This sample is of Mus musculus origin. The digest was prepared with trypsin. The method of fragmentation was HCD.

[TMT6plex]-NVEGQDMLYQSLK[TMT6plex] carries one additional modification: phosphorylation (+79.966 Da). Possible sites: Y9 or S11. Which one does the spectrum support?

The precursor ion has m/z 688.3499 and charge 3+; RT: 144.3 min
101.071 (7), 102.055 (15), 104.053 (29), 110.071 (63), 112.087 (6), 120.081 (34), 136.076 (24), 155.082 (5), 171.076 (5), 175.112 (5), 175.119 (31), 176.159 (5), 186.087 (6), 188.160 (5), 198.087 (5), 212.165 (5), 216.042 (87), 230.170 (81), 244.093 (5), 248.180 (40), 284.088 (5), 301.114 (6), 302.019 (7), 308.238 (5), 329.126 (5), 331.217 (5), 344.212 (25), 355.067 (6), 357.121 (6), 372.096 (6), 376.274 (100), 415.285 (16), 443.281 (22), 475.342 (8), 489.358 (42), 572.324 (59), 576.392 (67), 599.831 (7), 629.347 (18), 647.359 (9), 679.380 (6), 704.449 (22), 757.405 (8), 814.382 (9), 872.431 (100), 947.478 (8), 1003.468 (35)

ion(s): y3 at 576.392 and y4 at 704.449 | fits: Y9 | does not fit: S11. It is on Y9, making the peptide [TMT6plex]-NVEGQDMLY[Phospho]QSLK[TMT6plex].

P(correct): 99%
Fragment ions: 376.27 is y1, 872.43 is b6, 216.04 is Y(ph) immonium, 230.17 is intact tag, 576.39 is y3, 572.32 is b3, 489.36 is y2, 1003.47 is b7, 104.05 is M immonium, 344.21 is b1, 136.08 is Y immonium, 704.45 is y4, 443.28 is b2, 629.35 is b4, 415.29 is a2, 102.06 is E immonium, 757.41 is b5, 947.48 is y5, 101.07 is Q immonium, 372.10 is internal-Y[Phospho]Q, 301.11 is internal-GQD, 186.09 is internal-GQ, 357.12 is internal-LY[Phospho], 244.09 is internal-QD, 329.13 is internal-LY[Phospho]-CO